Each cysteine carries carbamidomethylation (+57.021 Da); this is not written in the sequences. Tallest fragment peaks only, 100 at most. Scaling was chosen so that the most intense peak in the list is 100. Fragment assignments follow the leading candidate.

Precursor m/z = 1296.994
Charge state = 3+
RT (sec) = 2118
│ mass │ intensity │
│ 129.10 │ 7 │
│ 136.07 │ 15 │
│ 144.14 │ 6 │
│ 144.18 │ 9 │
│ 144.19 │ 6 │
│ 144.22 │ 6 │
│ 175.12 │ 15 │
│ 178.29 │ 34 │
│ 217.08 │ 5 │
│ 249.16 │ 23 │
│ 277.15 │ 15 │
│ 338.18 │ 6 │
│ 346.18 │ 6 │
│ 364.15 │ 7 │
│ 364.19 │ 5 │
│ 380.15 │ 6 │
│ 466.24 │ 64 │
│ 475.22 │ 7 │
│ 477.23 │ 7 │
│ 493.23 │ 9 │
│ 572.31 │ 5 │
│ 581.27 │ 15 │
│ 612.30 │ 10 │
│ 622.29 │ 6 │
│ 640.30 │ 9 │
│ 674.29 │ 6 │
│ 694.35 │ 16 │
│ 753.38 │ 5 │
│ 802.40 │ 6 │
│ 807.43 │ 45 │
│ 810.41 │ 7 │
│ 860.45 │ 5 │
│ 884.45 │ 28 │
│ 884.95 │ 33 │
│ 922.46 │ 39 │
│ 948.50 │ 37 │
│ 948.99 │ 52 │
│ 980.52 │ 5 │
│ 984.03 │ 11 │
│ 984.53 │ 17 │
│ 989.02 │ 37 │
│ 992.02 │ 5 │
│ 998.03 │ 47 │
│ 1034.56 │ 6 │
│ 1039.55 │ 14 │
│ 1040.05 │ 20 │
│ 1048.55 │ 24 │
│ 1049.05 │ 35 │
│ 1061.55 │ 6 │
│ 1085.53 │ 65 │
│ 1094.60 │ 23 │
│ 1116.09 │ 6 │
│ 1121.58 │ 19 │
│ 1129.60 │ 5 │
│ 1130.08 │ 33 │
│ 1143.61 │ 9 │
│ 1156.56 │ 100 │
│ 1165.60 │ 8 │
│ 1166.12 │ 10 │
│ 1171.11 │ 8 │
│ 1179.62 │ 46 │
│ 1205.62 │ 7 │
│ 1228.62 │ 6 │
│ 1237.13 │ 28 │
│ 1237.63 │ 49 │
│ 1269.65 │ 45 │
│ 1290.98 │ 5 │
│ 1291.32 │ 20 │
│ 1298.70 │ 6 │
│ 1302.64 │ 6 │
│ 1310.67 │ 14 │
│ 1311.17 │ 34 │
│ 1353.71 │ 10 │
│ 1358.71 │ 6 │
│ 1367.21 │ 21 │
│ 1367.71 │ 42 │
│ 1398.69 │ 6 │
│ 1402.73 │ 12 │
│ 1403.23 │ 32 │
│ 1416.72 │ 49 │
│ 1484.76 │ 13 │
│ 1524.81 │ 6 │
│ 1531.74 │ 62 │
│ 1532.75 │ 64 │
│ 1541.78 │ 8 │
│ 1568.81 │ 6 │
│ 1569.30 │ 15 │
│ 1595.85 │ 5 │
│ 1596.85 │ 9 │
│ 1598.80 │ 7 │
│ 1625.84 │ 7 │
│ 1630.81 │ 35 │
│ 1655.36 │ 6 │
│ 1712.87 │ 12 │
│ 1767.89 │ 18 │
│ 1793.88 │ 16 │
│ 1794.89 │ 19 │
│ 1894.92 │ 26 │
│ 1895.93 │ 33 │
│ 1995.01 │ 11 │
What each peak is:
175.12  y1 +R
338.18  y2 +Y
466.24  y3 +Q
581.27  y4 +D
694.35  y5 +L
807.43  y6 +I
922.46  y7 +D
1085.53  y8 +Y
1156.56  y9 +A
1269.65  y10 +L
1416.72  y11 +F
1531.74  y12 +D
1630.81  y13 +V
1793.88  y14 +Y
1894.92  y15 +T
1061.55  y17(2+) +KV
1568.81  y26(2+)
277.15  b2 +LY
364.19  b3 +S
493.23  b4 +E
640.30  b5 +F
753.38  b6 +L
810.41  b7 +G
1094.60  b9 +KR
1524.81  b12 +PWF
1595.85  b13 +A
1767.89  b15 +GD
884.45  b15(2+)
948.50  b16(2+) +K
998.03  b17(2+) +V
1048.55  b18(2+) +T
1130.08  b19(2+) +Y
1179.62  b20(2+) +V
1237.13  b21(2+) +D
1310.67  b22(2+) +F
1367.21  b23(2+) +L
1402.73  b24(2+) +A
1541.78  b26(2+) +YD
346.18  b3-H2O
475.22  b4-H2O
622.29  b5-H2O
989.02  b17-H2O(2+)
1039.55  b18-H2O(2+)
1040.05  b18-NH3(2+)
1121.58  b19-NH3(2+)
1171.11  b20-NH3(2+)
1228.62  b21-NH3(2+)
249.16  a2
612.30  a5
1290.98  prec-H2O(3+)
1291.32  prec-NH3(3+)
217.08  SE internal
364.15  SEF internal
380.15  YSE internal
477.23  SEFL internal
674.29  PWFAGD internal
136.07  immonium Y
884.95  b15(2+)+i
948.99  b16(2+)+i
1049.05  b18(2+)+i
1237.63  b21(2+)+i
1311.17  b22(2+)+i
1367.71  b23(2+)+i
1403.23  b24(2+)+i
1532.75  y12+i
1569.30  y26(2+)+i
1596.85  b13+i
1794.89  y14+i
1895.93  y15+i
Best candidate: LYSEFLGKRPWFAGDKVTYVDFLAYDILDQYR, 0.99
Modifications: none
Chemical formula: C186H266N42O50
Intensity explained: 86%
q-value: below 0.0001
Order not fixed by the main ion series: L1-Y2, K8-R9, P10-F12, G14-D15

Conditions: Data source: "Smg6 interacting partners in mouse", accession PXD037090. Sample from Mus musculus. The study asks how the NMD endonuclease SMG6 acts in male germ cells and whether it links to the chromatoid body and the piRNA pathway. Testis lysates from adult mice were immunoprecipitated with anti-SMG6, anti-SMG7 or rabbit IgG control, and the bound proteins were identified by mass spectrometry. Sample conditions: material: chromatoid body from testis; genotype: Smg6 germ-cell conditional knockout (Ngn3-Cre); extract: DDX4 immunoprecipitation (chromatoid body isolation). enzyme=trypsin. Instrument used: LTQ Orbitrap Elite. Fragmentation used: HCD.